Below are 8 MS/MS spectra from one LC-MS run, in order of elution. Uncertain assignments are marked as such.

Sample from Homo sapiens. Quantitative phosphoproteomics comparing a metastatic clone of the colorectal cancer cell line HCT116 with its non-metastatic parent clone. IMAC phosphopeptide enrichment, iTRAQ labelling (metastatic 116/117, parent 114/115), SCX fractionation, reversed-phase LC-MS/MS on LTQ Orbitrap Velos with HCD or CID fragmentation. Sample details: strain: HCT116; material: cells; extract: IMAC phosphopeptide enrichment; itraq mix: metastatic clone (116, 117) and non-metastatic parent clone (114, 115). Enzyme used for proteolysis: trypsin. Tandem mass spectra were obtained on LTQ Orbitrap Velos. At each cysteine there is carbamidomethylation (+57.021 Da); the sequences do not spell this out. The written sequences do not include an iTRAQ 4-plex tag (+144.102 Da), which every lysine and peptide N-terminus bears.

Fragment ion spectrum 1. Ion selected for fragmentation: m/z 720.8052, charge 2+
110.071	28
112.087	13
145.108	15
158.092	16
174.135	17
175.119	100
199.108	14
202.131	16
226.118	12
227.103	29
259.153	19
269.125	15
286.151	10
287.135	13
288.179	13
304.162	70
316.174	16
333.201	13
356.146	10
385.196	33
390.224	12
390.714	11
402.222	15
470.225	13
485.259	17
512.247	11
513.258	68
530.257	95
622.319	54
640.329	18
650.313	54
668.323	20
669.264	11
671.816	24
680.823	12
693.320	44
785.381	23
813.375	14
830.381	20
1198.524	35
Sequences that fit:
1. GGGS[Phospho]QHYPEER	0.99
Error: +0.4 ppm; Cleavages seen: 8 of 10
Peak annotations:
110.071	28	immonium H
112.087	13	immonium R-17
145.108	15	cleaved tag
158.092	16	y1-17
174.135	17	a1
175.119	100	y1
199.108	14	PE-28 internal
202.131	16	b1
226.118	12	none
227.103	29	PE internal
259.153	19	b2
269.125	15	none
286.151	10	y2-18
287.135	13	y2-17
288.179	13	a3
304.162	70	y2
316.174	16	b3
333.201	13	none
356.146	10	PEE internal
385.196	33	b4-98
390.224	12	none
390.714	11	none
402.222	15	none
470.225	13	none
485.259	17	none
512.247	11	y4-18
513.258	68	b5-98
530.257	95	y4
622.319	54	none
640.329	18	none
650.313	54	b6-98
668.323	20	none
669.264	11	none
671.816	24	parent-98^2
680.823	12	none
693.320	44	y5
785.381	23	none
813.375	14	b7-98
830.381	20	y6
1198.524	35	none

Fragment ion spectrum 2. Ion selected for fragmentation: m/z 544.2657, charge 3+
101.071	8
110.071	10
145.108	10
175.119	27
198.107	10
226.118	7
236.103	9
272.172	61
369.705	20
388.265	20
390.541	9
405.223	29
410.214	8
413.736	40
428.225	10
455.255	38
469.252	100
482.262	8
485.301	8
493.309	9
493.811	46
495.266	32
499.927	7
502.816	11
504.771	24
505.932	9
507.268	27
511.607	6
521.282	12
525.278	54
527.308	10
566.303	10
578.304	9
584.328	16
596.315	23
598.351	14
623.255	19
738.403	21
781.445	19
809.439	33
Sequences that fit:
1. RPEGPGAQAPSS[Phospho]PR	0.95
Error: +0.4 ppm; Cleavages seen: 8 of 13
Peak annotations:
101.071	8	immonium Q
110.071	10	none
145.108	10	cleaved tag
175.119	27	y1
198.107	10	none
226.118	7	PGA internal
236.103	9	none
272.172	61	y2
369.705	20	b6^2
388.265	20	none
390.541	9	none
405.223	29	b7^2
410.214	8	none
413.736	40	none
428.225	10	y4-98
455.255	38	none
469.252	100	b8^2
482.262	8	none
485.301	8	none
493.309	9	none
493.811	46	none
495.266	32	none
499.927	7	none
502.816	11	none
504.771	24	b9^2
505.932	9	none
507.268	27	none
511.607	6	parent-98^3
521.282	12	none
525.278	54	y5-98
527.308	10	b3
566.303	10	none
578.304	9	none
584.328	16	b4
596.315	23	y6-98
598.351	14	none
623.255	19	y5
738.403	21	b6
781.445	19	a7
809.439	33	b7

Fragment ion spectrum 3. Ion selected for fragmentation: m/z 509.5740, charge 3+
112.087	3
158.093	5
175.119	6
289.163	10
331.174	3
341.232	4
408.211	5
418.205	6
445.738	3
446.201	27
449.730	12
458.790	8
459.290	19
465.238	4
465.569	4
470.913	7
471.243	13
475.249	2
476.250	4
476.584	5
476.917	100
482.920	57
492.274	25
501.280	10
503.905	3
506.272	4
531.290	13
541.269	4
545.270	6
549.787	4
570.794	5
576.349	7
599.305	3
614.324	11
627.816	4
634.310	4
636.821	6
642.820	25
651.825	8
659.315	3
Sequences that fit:
1. GEDVNRT[Phospho]LEGGR	0.99
Error: -0.4 ppm; Cleavages seen: 9 of 11
Peak annotations:
112.087	3	immonium R-17
158.093	5	y1-17
175.119	6	y1
289.163	10	y3
331.174	3	b2
341.232	4	none
408.211	5	b6^2
418.205	6	y4
445.738	3	none
446.201	27	b3
449.730	12	b7-98^2
458.790	8	none
459.290	19	none
465.238	4	none
465.569	4	none
470.913	7	none
471.243	13	none
475.249	2	none
476.250	4	none
476.584	5	none
476.917	100	parent-98^3
482.920	57	none
492.274	25	y9-98^2
501.280	10	none
503.905	3	parent-17^3
506.272	4	b8-98^2
531.290	13	y5
541.269	4	none
545.270	6	b4
549.787	4	y10-98^2
570.794	5	b9-98^2
576.349	7	none
599.305	3	b10-98^2
614.324	11	y6-98
627.816	4	b11-98^2
634.310	4	none
636.821	6	none
642.820	25	none
651.825	8	none
659.315	3	b5

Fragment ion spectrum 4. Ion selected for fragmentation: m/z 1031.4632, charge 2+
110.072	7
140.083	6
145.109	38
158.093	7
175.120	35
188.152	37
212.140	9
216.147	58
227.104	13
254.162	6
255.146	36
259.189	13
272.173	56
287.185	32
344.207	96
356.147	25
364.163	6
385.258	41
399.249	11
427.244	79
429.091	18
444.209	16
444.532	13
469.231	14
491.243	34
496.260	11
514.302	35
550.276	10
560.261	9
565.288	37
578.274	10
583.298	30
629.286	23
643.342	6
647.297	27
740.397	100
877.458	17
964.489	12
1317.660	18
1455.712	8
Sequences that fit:
1. AAGM[Oxidation]SS[Phospho]PGAQSHPEELPR	0.90
2. AAGM[Oxidation]S[Phospho]SPGAQSHPEELPR	0.05
The site of the modification is ambiguous.
Error: +0.5 ppm; Cleavages seen: 14 of 17
Peak annotations, assuming the first:
110.072	7	immonium H
140.083	6	none
145.109	38	cleaved tag
158.093	7	y1-17
175.120	35	y1
188.152	37	a1
212.140	9	none
216.147	58	b1
227.104	13	PE internal
254.162	6	y2-18
255.146	36	y2-17
259.189	13	a2
272.173	56	y2
287.185	32	b2
344.207	96	b3
356.147	25	PEE internal
364.163	6	HPE internal
385.258	41	y3
399.249	11	none
427.244	79	b4-64
429.091	18	none
444.209	16	none
444.532	13	none
469.231	14	PEEL internal
491.243	34	b4
496.260	11	none
514.302	35	y4
550.276	10	a5
560.261	9	b5-18
565.288	37	none
578.274	10	b5
583.298	30	none
629.286	23	none
643.342	6	y5
647.297	27	b6-98
740.397	100	y6
877.458	17	y7
964.489	12	y8
1317.660	18	y12
1455.712	8	none

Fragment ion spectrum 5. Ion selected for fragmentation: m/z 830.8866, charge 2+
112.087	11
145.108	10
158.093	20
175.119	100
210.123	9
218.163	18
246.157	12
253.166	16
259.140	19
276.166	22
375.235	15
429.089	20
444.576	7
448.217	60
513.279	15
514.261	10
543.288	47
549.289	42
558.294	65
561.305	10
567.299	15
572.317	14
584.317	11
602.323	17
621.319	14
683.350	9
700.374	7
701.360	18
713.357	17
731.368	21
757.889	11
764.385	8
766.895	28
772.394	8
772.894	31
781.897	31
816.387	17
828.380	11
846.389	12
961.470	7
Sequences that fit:
1. TSDLRDEASS[Phospho]VTR	0.65
2. TSDLRDEAS[Phospho]SVTR	0.35
The site of the modification is ambiguous.
Peak annotations, assuming the first:
112.087	11	immonium R-17
145.108	10	cleaved tag
158.093	20	y1-17
175.119	100	y1
210.123	9	none
218.163	18	a1
246.157	12	b1
253.166	16	none
259.140	19	y2-17
276.166	22	y2
375.235	15	y3
429.089	20	none
444.576	7	none
448.217	60	b3
513.279	15	none
514.261	10	LRDE internal
543.288	47	b4-18
549.289	42	none
558.294	65	y10-98^2
561.305	10	b4
567.299	15	none
572.317	14	none
584.317	11	none
602.323	17	y6-98
621.319	14	none
683.350	9	none
700.374	7	b5-17
701.360	18	none
713.357	17	none
731.368	21	y7-98
757.889	11	none
764.385	8	none
766.895	28	none
772.394	8	none
772.894	31	none
781.897	31	parent-98^2
816.387	17	none
828.380	11	none
846.389	12	y8-98
961.470	7	b7

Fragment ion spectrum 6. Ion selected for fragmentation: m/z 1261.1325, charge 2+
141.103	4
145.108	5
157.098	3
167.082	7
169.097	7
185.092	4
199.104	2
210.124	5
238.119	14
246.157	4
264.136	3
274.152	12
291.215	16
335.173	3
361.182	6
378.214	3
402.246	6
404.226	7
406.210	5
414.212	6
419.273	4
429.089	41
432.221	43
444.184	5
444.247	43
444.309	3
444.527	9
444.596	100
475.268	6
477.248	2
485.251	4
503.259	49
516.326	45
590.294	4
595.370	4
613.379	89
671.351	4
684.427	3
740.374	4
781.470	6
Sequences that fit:
1. ESAAPAS[Phospho]PAPSPAPSPTPAPPQK	0.50
2. ESAAPASPAPSPAPSPT[Phospho]PAPPQK	0.25
3. ESAAPASPAPSPAPS[Phospho]PTPAPPQK	0.15
4. ESAAPASPAPS[Phospho]PAPSPTPAPPQK	0.05
The site of the modification is ambiguous.
Peak annotations, assuming the first:
141.103	4	AP-28 internal
145.108	5	cleaved tag
157.098	3	PS-28 internal
167.082	7	PS-18 internal
169.097	7	AP internal
185.092	4	PS internal
199.104	2	PT internal
210.124	5	none
238.119	14	none
246.157	4	a1
264.136	3	none
274.152	12	b1
291.215	16	y1
335.173	3	none
361.182	6	b2
378.214	3	none
402.246	6	y2-17
404.226	7	a3
406.210	5	none
414.212	6	b3-18
419.273	4	y2
429.089	41	none
432.221	43	b3
444.184	5	none
444.247	43	none
444.309	3	none
444.527	9	none
444.596	100	none
475.268	6	a4
477.248	2	none
485.251	4	b4-18
503.259	49	b4
516.326	45	y3
590.294	4	none
595.370	4	y4-18
613.379	89	y4
671.351	4	b6
684.427	3	none
740.374	4	b7-98
781.470	6	y6

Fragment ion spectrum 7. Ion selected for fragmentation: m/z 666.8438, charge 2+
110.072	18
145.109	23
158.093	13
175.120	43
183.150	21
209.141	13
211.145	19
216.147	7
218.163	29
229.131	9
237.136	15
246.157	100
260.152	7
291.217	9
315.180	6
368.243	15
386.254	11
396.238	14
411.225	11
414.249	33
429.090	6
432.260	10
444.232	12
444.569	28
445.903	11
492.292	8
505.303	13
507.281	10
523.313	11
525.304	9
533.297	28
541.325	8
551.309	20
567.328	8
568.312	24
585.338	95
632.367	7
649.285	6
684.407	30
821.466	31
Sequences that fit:
1. TS[Phospho]VHVPLEAR	0.60
2. T[Phospho]SVHVPLEAR	0.35
The site of the modification is ambiguous.
Peak annotations, assuming the first:
110.072	18	immonium H
145.109	23	cleaved tag
158.093	13	y1-17
175.120	43	y1
183.150	21	PL-28 internal
209.141	13	VH-28 internal
211.145	19	PL internal
216.147	7	none
218.163	29	a1
229.131	9	y2-17
237.136	15	VH internal
246.157	100	b1
260.152	7	none
291.217	9	none
315.180	6	b2-98
368.243	15	none
386.254	11	none
396.238	14	none
411.225	11	PLEA internal
414.249	33	b3-98
429.090	6	none
432.260	10	none
444.232	12	none
444.569	28	none
445.903	11	none
492.292	8	none
505.303	13	none
507.281	10	none
523.313	11	none
525.304	9	none
533.297	28	none
541.325	8	none
551.309	20	b4-98
567.328	8	y5-18
568.312	24	y5-17
585.338	95	y5
632.367	7	none
649.285	6	b4
684.407	30	y6
821.466	31	y7

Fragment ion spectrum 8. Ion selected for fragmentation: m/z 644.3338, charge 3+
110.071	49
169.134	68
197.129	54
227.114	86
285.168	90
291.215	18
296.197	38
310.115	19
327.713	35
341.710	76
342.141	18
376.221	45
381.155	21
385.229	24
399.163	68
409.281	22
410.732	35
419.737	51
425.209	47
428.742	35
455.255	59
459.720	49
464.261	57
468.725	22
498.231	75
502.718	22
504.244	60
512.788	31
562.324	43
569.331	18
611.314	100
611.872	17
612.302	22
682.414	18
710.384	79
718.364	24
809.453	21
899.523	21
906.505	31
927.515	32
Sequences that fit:
1. QRAS[Phospho]LSSAPVVLVGDHA	0.99
Error: +0.0 ppm; Cleavages seen: 8 of 16
Peak annotations:
110.071	49	immonium H
169.134	68	PV-28 internal
197.129	54	PV internal
227.114	86	y2
285.168	90	b4-98^2
291.215	18	none
296.197	38	PVV internal
310.115	19	GDH internal
327.713	35	none
341.710	76	b5-98^2
342.141	18	y3
376.221	45	none
381.155	21	y4-18
385.229	24	b6-98^2
399.163	68	y4
409.281	22	PVVL internal
410.732	35	none
419.737	51	none
425.209	47	b6-18^2
428.742	35	b7-98^2
455.255	59	none
459.720	49	none
464.261	57	b8-98^2
468.725	22	b7-18^2
498.231	75	y5
502.718	22	none
504.244	60	b8-18^2
512.788	31	b9-98^2
562.324	43	b10-98^2
569.331	18	b4-98
611.314	100	y6
611.872	17	none
612.302	22	none
682.414	18	b5-98
710.384	79	y7
718.364	24	none
809.453	21	y8
899.523	21	none
906.505	31	y9
927.515	32	b8-98